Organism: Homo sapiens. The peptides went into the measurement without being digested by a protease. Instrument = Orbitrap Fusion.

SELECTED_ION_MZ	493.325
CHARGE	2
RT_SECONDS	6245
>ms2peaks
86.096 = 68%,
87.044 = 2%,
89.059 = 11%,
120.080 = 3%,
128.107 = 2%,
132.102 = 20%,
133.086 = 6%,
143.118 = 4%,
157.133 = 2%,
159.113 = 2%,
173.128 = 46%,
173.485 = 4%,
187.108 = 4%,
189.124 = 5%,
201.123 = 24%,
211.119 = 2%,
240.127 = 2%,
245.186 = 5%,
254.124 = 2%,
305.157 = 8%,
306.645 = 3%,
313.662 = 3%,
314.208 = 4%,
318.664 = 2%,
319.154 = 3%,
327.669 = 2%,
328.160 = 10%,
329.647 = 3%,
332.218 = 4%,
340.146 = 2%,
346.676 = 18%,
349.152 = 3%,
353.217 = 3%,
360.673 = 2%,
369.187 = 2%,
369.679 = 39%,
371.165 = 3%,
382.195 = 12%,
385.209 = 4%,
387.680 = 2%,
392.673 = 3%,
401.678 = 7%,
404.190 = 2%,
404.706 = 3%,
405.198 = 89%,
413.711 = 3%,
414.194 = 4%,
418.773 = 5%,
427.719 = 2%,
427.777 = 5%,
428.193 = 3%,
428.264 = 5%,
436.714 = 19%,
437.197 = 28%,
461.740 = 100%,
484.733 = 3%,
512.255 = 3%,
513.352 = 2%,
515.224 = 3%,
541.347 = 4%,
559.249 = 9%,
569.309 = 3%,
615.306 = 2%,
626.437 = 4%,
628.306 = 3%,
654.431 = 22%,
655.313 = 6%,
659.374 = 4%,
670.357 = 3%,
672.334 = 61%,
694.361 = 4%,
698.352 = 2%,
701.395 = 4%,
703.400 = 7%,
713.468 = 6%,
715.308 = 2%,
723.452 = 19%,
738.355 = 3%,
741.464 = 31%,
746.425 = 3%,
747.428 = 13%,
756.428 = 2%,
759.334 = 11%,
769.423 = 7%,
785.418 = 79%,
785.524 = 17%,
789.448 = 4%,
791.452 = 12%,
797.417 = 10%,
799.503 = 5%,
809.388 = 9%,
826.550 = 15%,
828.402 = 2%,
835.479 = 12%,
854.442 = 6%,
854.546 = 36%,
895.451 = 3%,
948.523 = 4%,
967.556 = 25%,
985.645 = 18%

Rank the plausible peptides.
SLARILSLL
Confidence in the match: 99%

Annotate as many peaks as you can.
86.096 [Imm-L/I], 132.102 [y1], 173.128 [a2], 201.123 [b2], 245.186 [y2], 314.208 [y3-H2O], 332.218 [y3], 418.773 [b8-H2O++], 427.777 [b8++], 428.264 [b4], 513.352 [a5], 541.347 [b5], 626.437 [a6], 654.431 [b6], 713.468 [a7], 723.452 [b7-H2O], 741.464 [b7], 785.524 [y7], 826.550 [a8], 854.546 [b8], 985.645 [p]

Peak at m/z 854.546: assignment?
At m/z 854.546: b8, corresponding to the first 8 residues (SLARILSL), charge 1+.

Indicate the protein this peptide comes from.
Putative phospholipase B-like 2 (PLBD2, Q8NHP8), residues 539 to 547.

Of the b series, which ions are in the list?
b2, b4, b5, b6, b7 and b8.

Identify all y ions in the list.
y1, y2, y3 and y7.